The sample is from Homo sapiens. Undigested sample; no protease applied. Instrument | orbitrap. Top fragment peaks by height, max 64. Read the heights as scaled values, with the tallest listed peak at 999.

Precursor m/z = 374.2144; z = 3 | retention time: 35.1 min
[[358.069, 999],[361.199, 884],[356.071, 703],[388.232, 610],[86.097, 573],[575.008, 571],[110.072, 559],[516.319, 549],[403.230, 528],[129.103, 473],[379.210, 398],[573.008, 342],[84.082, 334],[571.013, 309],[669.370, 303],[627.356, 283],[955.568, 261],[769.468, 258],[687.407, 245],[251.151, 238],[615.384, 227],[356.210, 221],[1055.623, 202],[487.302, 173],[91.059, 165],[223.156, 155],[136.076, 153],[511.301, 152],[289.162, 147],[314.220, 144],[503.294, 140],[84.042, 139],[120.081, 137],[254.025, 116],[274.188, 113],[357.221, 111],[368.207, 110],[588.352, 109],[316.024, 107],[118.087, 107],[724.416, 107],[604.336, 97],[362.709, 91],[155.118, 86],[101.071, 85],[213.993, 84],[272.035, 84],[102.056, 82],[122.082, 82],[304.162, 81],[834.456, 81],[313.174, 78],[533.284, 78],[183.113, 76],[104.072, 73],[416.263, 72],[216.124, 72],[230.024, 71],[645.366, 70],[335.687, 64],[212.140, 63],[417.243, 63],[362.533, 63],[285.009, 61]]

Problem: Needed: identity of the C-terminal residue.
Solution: Valine (V)

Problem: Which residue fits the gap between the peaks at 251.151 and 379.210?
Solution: The gap equals 128.059 and corresponds to glutamine (Q), which has a residue mass of 128.059.

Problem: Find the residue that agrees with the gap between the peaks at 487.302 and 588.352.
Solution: Between the peaks lies a gap of 101.050, matching threonine (T), for which the residue mass is 101.048.

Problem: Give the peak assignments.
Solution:
* 118.087 = y1 +V
* 274.188 = y2 +R
* 388.232 = y3 +N
* 487.302 = y4 +V
* 588.352 = y5 +T
* 645.366 = y6 +G
* 251.151 = b2 +HI
* 379.210 = b3 +Q
* 533.284 = b5 +PG
* 627.356 = y6-H2O
* 724.416 = y7-H2O
* 362.709 = y7-H2O(2+)
* 361.199 = b3-H2O
* 223.156 = a2
* 368.207 = p-H2O(3+)
* 86.097 = imm. L/I
* 101.071 = imm. Q
* 110.072 = imm. H

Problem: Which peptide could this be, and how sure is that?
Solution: HIQPGTVNRV [0.99]

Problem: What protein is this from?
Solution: Transcriptional repressor p66-beta (GATAD2B, Q8WXI9), residues 323 to 332.

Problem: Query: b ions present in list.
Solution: b2, b3 and b5.